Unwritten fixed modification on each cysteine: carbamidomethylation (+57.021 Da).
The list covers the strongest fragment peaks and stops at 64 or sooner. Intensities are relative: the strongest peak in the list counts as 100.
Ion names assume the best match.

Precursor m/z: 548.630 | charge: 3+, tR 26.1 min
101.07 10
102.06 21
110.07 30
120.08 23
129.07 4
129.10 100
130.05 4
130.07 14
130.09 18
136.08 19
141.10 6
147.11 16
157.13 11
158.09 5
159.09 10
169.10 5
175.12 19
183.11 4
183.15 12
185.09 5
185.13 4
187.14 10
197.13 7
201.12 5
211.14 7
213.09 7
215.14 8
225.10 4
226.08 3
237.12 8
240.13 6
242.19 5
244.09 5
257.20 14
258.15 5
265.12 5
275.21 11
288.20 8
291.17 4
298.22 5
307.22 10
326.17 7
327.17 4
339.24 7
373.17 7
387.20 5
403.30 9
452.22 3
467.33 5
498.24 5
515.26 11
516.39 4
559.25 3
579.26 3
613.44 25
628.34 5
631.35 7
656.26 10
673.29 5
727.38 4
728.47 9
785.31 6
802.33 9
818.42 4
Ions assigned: y1 (147.11), y2 (275.21), y3 (403.30), y4 (516.39), y5 (613.44), y5^2+ (307.22), y6 (728.47), b3 (373.17), b4 (559.25), b5 (673.29), b6 (802.33), y1-H2O (129.10), y1-NH3 (130.09), y2-H2O (257.20), b2-H2O (240.13), b5-NH3 (656.26), b6-NH3 (785.31), int(IDP) (326.17), int(PIK) (339.24), int(PIKK) (467.33), imm. E (102.06), imm. W (159.09)
ID: KEDWNEIDPIKKK isolated at M+1 - 90%
Modified residues: none
Calculated mass: 1641.8726 Da
Matched intensity: 49%
Cleavages seen: 10 of 12
Protein: Polypeptide N-acetylgalactosaminyltransferase 2 (GALNT2, Q10471)
Position in protein: 42-54
Organism: Homo sapiens

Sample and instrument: Sample from Homo sapiens. Experimental condition: material: fibroblast cells; treatment: interleukin 1-beta; extract: nuclear protein fraction; method: data-dependent LC-MS/MS, Q Exactive, label-free. Protease used: trypsin. Fragmentation | HCD.